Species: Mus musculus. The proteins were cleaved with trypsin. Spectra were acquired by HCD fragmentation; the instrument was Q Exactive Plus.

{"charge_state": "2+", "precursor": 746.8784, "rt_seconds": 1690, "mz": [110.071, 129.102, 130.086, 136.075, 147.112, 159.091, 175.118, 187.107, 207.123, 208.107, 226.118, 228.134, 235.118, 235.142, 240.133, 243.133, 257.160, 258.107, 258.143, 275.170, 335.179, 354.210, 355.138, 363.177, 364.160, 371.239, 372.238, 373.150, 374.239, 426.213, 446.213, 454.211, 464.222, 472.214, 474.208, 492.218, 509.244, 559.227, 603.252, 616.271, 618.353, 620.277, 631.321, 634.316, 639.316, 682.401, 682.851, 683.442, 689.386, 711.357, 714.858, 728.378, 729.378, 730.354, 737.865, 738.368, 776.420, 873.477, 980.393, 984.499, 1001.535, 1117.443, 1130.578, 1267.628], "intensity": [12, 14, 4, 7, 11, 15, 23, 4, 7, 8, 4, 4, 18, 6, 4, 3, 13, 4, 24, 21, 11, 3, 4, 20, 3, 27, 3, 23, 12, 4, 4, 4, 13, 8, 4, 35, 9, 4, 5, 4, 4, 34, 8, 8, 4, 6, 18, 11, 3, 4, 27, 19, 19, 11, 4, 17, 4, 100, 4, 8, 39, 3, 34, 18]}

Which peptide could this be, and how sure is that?
AGPHEQPSATTLQR
Certainty: high

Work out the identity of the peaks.
110.071 = imm. H | 175.118 = y1 | 207.123 = internal PH-CO | 208.107 = b3-H2O | 226.118 = b3 | 235.118 = internal PH | 258.107 = internal EQ | 335.179 = a4 | 363.177 = b4 | 364.160 = internal PHE | 464.222 = a5 | 474.208 = b5-H2O | 492.218 = b5 | 603.252 = b6-NH3 | 618.353 = y5 | 620.277 = b6 | 634.316 = y11^2 | 682.851 = y12^2 | 689.386 = y6 | 711.357 = y13^2 | 737.865 = precursor-H2O^2 | 738.368 = precursor-NH3^2 | 776.420 = y7 | 873.477 = y8 | 984.499 = y9-NH3 | 1001.535 = y9 | 1130.578 = y10 | 1267.628 = y11

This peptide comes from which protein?
Protein MTSS 2 (Mtss2, Q6P9S0), residues 344 to 357.

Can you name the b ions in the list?
b3, b4, b5 and b6.